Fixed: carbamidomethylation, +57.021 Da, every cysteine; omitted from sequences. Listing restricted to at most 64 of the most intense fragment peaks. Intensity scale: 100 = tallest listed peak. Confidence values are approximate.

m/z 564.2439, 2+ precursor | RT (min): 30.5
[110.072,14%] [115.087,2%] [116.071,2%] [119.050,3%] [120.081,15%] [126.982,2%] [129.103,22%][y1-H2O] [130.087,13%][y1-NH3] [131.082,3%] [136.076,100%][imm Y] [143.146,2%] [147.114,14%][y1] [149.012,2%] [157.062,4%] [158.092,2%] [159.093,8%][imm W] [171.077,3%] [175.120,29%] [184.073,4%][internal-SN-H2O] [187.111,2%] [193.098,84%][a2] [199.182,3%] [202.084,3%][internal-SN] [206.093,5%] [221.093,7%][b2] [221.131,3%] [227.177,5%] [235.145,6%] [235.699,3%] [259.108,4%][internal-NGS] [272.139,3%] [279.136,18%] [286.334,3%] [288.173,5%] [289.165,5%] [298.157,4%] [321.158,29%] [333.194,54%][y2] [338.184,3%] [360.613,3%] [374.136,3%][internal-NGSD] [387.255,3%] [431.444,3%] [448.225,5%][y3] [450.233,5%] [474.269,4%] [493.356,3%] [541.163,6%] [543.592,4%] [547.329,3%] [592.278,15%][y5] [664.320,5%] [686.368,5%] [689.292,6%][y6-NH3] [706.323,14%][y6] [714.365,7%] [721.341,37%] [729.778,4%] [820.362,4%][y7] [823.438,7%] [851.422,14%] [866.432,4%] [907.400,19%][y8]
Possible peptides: {"GYSNNGSDWK": "firm"}
PTMs: none
Precursor error: +4.7 ppm
Share of listed intensity explained: 56%
Backbone bonds with an ion: 7 of 9
Neutral mass: 1126.473 Da

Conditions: The sample was taken from Homo sapiens. Tandem mass spectra were obtained by HCD.